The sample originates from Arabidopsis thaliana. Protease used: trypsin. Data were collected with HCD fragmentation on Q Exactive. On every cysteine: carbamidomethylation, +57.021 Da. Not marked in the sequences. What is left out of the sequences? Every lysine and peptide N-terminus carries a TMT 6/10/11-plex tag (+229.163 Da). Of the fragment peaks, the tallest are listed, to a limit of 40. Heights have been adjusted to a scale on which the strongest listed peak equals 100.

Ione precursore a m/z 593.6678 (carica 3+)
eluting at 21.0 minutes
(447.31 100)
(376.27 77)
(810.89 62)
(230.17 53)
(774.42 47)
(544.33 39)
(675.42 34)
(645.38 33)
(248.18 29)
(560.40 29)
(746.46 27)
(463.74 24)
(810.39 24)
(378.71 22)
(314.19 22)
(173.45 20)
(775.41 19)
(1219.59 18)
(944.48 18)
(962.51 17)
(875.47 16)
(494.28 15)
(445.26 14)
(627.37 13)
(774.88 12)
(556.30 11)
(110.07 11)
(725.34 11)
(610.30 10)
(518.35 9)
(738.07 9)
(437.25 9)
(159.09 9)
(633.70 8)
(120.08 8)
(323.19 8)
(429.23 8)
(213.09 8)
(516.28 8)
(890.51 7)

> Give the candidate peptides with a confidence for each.
1) TNVTETSAADLAK 0.99

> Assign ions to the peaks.
y2+ (447.31); y1+ (376.27); tag ion (230.17); b5+ (774.42); b3+ (544.33); y4+ (675.42); b4+ (645.38); y3+ (560.40); y5+ (746.46); b10+ (1219.59); b7-H2O+ (944.48); b7+ (962.51); b6+ (875.47); b2+ (445.26); b4-H2O+ (627.37)

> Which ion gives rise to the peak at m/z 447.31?
mz=447.31; ion=y2+; description=the last 2 residues (AK), charge 1+

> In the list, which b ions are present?
b2, b3, b4, b5, b6, b7 and b10.

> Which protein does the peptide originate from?
At1g63610 (F24D7.19, Q9CAC8), residues 288 to 300 (not unique: other genes encoding it, 2).

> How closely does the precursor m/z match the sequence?
The calculated m/z comes out at 593.6682, for an error of -0.7 ppm.